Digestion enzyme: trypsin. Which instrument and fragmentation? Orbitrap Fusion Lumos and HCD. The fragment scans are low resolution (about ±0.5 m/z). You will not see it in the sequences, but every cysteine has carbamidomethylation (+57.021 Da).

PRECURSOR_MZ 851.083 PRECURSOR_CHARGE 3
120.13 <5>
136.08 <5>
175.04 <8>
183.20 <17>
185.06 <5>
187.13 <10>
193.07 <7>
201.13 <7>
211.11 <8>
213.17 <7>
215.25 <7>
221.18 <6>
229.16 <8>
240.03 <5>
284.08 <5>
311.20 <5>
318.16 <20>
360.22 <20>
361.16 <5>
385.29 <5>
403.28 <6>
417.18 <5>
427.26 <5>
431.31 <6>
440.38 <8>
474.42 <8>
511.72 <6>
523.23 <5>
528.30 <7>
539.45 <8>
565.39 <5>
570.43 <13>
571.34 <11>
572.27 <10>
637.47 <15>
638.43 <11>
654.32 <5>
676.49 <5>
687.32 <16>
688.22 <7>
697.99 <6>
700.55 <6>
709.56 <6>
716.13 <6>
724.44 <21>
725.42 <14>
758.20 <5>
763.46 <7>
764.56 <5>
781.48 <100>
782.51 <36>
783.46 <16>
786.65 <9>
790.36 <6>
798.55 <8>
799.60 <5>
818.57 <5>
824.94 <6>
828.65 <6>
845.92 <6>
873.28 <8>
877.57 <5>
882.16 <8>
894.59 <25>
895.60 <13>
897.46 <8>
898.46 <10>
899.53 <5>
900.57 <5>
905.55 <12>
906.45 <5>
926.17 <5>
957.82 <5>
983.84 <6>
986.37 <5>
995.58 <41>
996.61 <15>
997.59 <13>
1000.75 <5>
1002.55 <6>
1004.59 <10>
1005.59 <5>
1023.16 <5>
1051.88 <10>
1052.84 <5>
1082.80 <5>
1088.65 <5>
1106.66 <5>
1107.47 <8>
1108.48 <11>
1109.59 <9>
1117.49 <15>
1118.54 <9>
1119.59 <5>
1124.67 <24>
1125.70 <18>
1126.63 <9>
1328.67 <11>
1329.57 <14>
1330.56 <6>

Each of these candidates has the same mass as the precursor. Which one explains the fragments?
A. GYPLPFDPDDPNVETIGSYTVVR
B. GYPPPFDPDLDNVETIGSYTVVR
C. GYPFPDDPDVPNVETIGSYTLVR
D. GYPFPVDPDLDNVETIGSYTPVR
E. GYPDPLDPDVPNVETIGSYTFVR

(A)
b and y ions that find a matching peak: 17 for A, 15 for B, 8 for C, 9 for D and 7 for E.

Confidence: 0.99
Marked peaks: 120.13 Imm-F | 136.08 Imm-Y | 175.04 y(1) | 187.13 y(3) 2+ | 193.07 a(2) | 221.18 b(2) | 318.16 b(3) | 403.28 a(4) | 431.31 b(4) | 474.42 y(4) | 528.30 b(5) | 637.47 y(5) | 724.44 y(6) | 763.46 y(7)-H2O | 781.48 y(7) | 782.51 y(7) M+1 | 790.36 b(7) | 894.59 y(8) | 895.60 y(8) M+1 | 905.55 b(17)-H2O 2+ | 995.58 y(9) | 996.61 y(9) M+1 | 1002.55 b(9) | 1106.66 y(10)-H2O | 1117.49 b(10) | 1118.54 b(10) M+1 | 1124.67 y(10) | 1125.70 y(10) M+1 | 1328.67 b(12)